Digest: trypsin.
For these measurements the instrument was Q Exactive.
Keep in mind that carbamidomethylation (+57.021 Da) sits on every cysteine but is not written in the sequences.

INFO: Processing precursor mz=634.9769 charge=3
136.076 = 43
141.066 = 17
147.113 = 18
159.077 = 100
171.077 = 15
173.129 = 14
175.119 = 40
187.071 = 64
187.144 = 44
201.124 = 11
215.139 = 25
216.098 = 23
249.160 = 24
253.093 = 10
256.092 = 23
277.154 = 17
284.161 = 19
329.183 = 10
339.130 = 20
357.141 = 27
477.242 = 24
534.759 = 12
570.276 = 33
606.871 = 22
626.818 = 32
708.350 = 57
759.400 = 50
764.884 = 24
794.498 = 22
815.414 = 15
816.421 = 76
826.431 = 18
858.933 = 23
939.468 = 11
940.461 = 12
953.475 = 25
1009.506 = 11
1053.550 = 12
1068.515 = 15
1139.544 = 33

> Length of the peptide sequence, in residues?
18 residues long.

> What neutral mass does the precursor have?
Evaluating 3 × (m/z − 1.00728) gives 1901.909 Da.

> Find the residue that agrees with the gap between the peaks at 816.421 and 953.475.
Observed 137.054, residue mass 137.059, matched to histidine (H).

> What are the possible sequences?
DASTLYIADHGPSGETLR (confidence 99%)

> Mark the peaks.
imm(Y) = 136.076; a2 = 159.077; y1 = 175.119; b2 = 187.071; int(TL-CO) = 187.144; int(TL) = 215.139; int(LY-CO) = 249.160; int(DH) = 253.093; b3-H2O = 256.092; int(LY) = 277.154; b4-H2O = 357.141; y9^2+ = 477.242; y10^2+ = 534.759; y11^2+ = 570.276; y12^2+ = 626.818; y13^2+ = 708.350; y7 = 759.400; y15^2+ = 815.414; y8 = 816.421; y16^2+ = 858.933; y9 = 953.475; y10 = 1068.515; y11 = 1139.544

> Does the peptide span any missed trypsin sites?
No missed cleavages.

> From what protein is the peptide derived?
Dehydrogenase, glucose/sorbosone family (MXAN_6745, Q1CXL1), residues 238 to 255.